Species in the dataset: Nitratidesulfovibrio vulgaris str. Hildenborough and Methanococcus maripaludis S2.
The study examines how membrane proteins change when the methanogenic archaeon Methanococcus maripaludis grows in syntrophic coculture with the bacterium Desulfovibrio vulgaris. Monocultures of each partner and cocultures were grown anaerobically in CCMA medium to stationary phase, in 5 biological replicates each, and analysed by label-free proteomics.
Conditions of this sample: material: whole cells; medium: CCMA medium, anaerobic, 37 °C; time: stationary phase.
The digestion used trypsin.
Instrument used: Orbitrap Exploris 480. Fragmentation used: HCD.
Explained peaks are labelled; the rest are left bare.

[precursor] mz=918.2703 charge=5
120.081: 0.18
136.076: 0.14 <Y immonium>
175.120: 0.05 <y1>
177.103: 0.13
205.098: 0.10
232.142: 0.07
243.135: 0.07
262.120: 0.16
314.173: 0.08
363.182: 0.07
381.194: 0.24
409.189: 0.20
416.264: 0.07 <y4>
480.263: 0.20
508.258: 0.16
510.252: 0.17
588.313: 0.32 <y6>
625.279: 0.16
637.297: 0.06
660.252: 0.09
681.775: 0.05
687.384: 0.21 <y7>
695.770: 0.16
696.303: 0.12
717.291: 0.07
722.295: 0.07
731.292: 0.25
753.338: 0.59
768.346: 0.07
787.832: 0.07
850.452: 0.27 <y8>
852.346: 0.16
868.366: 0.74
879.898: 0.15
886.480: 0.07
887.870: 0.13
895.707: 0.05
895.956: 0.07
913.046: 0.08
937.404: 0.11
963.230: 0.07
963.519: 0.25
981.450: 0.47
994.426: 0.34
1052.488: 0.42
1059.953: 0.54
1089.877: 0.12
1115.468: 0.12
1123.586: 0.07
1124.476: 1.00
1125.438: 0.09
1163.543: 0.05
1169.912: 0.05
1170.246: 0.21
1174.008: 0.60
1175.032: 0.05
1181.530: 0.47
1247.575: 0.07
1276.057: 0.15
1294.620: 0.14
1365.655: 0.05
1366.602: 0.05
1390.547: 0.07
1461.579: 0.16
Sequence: MQIKAEEISKIIEEQIQSYEQRVEM(+15.99)SETGTVLYVGDGIAR
Certainty: 35%
Alternative assignments: M(+15.99)QIKAEEISKIIEEQIQSYEQRVEMSETGTVLYVGDGIAR 20%; anything else 45%
Observed mass: 4586.315 Da